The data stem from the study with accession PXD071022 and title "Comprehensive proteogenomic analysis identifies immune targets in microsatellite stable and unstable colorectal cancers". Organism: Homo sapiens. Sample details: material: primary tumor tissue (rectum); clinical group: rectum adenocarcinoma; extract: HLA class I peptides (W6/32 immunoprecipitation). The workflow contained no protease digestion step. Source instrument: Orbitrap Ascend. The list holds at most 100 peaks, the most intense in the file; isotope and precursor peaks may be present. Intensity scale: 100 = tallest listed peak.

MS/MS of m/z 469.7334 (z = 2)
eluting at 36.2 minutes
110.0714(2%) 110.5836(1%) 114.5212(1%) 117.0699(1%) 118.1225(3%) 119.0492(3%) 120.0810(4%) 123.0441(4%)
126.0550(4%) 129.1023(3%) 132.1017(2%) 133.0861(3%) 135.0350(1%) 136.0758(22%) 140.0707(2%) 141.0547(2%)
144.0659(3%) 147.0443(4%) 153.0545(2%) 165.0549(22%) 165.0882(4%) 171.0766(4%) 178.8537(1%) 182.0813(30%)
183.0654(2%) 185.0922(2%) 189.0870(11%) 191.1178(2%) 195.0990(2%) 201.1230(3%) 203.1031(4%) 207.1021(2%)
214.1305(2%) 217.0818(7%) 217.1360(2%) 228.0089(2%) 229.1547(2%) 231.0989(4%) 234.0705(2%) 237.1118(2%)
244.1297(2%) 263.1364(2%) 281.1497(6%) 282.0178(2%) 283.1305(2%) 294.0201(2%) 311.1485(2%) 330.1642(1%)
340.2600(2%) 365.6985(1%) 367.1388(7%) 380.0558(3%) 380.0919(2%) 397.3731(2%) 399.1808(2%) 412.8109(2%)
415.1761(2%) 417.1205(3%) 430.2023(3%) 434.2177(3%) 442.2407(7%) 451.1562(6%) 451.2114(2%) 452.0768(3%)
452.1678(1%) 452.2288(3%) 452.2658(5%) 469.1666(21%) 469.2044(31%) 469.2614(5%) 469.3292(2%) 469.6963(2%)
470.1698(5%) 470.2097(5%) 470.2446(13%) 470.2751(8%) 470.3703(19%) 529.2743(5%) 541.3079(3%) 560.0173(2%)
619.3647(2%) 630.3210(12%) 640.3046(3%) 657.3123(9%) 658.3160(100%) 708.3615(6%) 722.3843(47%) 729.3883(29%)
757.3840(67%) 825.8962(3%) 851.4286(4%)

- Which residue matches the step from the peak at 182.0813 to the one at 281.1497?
  The spacing of 99.0684 matches valine (V), whose residue mass is 99.0684.

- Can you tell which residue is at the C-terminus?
  Tyrosine, written Y.

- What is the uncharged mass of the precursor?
  Result 937.452 Da; calc: (m/z − 1.00728) × 2.

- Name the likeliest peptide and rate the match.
    SEGRVEVY (99%)

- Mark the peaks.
  136.0758: Imm-Y | 182.0813: y1 | 189.0870: a2 | 214.1305: GR internal | 217.0818: b2 | 281.1497: y2 | 430.2023: b4 | 442.2407: EGRV internal | 529.2743: b5 | 630.3210: a6 | 640.3046: b6-H2O | 658.3160: b6 | 722.3843: y6 | 729.3883: a7 | 757.3840: b7 | 851.4286: y7

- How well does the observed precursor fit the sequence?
  The computed m/z is 469.7325; the error is therefore +1.8 ppm.